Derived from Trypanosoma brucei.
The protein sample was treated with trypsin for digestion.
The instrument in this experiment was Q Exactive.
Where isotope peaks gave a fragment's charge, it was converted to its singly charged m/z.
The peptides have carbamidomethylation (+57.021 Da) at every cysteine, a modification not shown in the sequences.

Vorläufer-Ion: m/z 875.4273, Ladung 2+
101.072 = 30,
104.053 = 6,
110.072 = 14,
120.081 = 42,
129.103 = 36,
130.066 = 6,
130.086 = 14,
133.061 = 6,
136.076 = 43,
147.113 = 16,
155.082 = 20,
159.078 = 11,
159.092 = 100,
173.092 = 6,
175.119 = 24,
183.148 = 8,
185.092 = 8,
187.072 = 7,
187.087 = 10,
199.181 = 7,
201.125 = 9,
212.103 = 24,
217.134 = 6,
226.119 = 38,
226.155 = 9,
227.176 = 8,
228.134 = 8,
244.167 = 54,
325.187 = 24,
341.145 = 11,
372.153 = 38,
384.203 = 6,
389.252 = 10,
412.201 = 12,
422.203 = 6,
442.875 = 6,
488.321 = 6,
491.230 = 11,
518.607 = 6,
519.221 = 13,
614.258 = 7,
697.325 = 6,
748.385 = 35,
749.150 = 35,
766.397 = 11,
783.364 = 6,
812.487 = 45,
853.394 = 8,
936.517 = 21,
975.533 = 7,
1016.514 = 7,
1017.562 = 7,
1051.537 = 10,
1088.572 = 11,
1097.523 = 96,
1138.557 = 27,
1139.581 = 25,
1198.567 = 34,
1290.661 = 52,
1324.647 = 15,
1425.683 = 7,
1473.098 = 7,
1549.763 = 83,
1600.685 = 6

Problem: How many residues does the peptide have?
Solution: The peptide has 16 residues.

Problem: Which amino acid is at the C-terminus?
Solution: Arginine, R.

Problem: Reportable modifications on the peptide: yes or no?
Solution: No modifications to list.

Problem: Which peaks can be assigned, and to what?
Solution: 175.119 -> y1+, 389.252 -> y3+, 488.321 -> y4+, 766.397 -> y6+, 936.517 -> y8+, 1051.537 -> y9+, 1138.557 -> y10+, 1324.647 -> y11+, 1549.763 -> y14+, 748.385 -> y6-H2O+, 173.092 -> a2+, 226.119 -> int(PGA), 412.201 -> int(PGAW), 614.258 -> int(PGAWSD), 136.076 -> Y immonium, 159.092 -> W immonium

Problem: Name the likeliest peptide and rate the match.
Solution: {"AEPGAWSDGLYDVTLR": 0.99}